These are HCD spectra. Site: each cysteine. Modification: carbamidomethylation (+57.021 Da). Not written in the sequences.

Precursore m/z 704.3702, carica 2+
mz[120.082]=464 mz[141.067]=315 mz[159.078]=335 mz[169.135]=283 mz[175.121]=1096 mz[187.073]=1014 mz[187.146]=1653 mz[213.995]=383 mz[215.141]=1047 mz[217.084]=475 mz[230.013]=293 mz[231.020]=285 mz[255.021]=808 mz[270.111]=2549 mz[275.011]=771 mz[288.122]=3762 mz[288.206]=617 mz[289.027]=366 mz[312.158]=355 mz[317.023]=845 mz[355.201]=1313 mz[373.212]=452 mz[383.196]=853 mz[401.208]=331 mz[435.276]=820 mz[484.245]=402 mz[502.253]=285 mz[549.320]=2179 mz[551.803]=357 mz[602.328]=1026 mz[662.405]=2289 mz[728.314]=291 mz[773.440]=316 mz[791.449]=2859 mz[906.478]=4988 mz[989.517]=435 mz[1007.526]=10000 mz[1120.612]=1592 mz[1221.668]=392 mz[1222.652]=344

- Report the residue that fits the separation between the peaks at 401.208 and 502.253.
  Gap: 101.045 | Match: threonine (T) | Residue mass: 101.048

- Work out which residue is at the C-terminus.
  That is arginine (R).

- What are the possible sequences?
  ADTLTDEINFLR (highly likely)

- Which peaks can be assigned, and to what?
  y1	175.121
y2	288.206
y3	435.276
y4	549.320
y5	662.405
y6	791.449
y7	906.478
y8	1007.526
y9	1120.612
y10	1221.668
b2	187.073
b3	288.122
b4	401.208
b5	502.253
y6-18	773.440
y8-18	989.517
y9-18^2	551.803
y10-18^2	602.328
b3-18	270.111
b4-18	383.196
b5-18	484.245
b7-18	728.314
a2	159.078
a4	373.212
internal-TL-28	187.146
internal-TL	215.141
internal-DT	217.084
imm F	120.082